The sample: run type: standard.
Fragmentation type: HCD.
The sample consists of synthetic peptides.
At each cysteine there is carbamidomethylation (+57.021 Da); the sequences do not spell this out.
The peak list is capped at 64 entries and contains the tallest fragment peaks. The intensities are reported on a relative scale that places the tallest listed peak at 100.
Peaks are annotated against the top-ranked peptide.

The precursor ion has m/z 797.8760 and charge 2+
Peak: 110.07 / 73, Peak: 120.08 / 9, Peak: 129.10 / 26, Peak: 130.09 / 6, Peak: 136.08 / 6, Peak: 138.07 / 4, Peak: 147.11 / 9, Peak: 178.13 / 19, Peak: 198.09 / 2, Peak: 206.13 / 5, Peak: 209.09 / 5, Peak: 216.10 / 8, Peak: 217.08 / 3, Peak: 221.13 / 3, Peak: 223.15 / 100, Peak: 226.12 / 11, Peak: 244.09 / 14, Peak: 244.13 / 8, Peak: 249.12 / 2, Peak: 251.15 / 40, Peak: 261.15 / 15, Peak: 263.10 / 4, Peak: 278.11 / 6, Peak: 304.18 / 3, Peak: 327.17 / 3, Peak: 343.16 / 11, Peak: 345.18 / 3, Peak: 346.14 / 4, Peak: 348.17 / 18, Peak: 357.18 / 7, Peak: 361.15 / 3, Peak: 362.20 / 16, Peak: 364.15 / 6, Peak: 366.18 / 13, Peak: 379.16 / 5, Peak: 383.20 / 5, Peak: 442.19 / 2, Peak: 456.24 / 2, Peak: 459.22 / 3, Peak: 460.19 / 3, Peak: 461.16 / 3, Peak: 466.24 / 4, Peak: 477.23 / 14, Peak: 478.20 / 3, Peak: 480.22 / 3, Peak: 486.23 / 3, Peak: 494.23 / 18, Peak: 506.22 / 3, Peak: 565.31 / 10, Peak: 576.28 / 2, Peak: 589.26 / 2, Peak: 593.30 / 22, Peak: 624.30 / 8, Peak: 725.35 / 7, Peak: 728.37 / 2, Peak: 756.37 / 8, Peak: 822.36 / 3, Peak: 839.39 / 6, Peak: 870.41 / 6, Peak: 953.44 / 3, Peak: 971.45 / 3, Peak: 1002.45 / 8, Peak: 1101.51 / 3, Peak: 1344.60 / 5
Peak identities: 147.11 y1, 261.15 y2, 362.20 y3, 477.23 y4, 725.35 y6, 839.39 y7, 1002.45 y8, 1101.51 y9, 1344.60 y11, 251.15 b2, 366.18 b3, 494.23 b4, 593.30 b5, 756.37 b6, 870.41 b7, 971.45 b8, 486.23 b8 2+, 129.10 y1-H2O, 130.09 y1-NH3, 244.13 y2-NH3, 459.22 y4-H2O, 822.36 y7-NH3, 348.17 b3-H2O, 576.28 b5-NH3, 953.44 b8-H2O, 223.15 a2, 466.24 a4, 565.31 a5, 728.37 a6, 198.09 int NT-H2O, 216.10 int NT, 217.08 int DT, 221.13 int TF-CO, 244.09 int DQ, 249.12 int TF, 263.10 int FD, 278.11 int YN, 343.16 int DQV, 346.14 int TFD-H2O, 357.18 int IDQ, 361.15 int YNT-H2O, 364.15 int TFD, 379.16 int YNT, 456.24 int IDQV, 478.20 int NTFD, 506.22 int DQVY, 110.07 immonium H, 120.08 immonium F, 136.08 immonium Y
Possible peptides:
#1 HIDQVYNTFDTNK [0.99]
Mods: none; Elemental formula: C70H103N19O24; Monoisotopic mass: 1593.7423 Da; Mass error: -3.1 ppm; Cleavages seen: 11 of 12; Precursor neutral mass: 1593.737 Da; Order not shown by the fragments: H1-I2